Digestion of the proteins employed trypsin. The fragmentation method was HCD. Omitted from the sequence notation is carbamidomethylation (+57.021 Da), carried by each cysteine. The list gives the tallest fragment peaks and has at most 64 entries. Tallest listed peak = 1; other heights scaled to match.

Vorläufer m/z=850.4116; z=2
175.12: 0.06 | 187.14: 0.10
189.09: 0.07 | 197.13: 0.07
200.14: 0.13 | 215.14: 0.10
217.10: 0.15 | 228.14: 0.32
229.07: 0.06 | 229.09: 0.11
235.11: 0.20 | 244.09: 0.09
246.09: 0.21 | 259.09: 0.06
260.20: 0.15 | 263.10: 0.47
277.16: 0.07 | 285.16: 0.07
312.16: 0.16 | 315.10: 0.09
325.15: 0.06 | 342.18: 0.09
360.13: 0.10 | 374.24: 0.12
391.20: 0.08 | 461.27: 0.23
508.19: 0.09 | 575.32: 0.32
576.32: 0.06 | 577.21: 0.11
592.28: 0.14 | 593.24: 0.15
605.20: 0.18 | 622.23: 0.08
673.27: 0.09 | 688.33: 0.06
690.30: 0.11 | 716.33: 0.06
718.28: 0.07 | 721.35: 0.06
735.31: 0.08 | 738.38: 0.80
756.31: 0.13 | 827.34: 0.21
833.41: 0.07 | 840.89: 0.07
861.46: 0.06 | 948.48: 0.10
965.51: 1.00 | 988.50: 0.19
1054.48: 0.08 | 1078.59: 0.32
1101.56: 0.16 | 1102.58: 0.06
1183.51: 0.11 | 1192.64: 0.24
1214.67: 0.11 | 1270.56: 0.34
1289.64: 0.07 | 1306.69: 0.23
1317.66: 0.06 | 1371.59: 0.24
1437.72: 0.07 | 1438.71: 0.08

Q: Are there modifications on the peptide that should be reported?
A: None to report.

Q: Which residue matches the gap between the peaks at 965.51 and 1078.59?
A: Observed 113.08, residue mass 113.08, matched to leucine or isoleucine (L/I).

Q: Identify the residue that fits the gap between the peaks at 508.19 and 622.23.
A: Subtraction gives 114.04, which matches the residue mass of asparagine (N) (114.04).

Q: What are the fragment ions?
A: int(NL-CO) 200.14, int(NL) 228.14, int(NN) 229.09, a2 235.11, int(MN) 246.09, y2 260.20, b2 263.10, int(IY) 277.16, int(NNL) 342.18, int(MNN) 360.13, y3 374.24, int(NIY) 391.20, y4 461.27, b4 508.19, y5 575.32, b5-NH3 605.20, b5 622.23, b6-NH3 718.28, y6-NH3 721.35, b6 735.31, y6 738.38, y8-NH3 948.48, y8 965.51, y9 1078.59, y10 1192.64, y11-NH3 1289.64, y11 1306.69, y12 1437.72

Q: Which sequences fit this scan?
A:
  FDMNNLNIYNSNIK (confidence 0.99)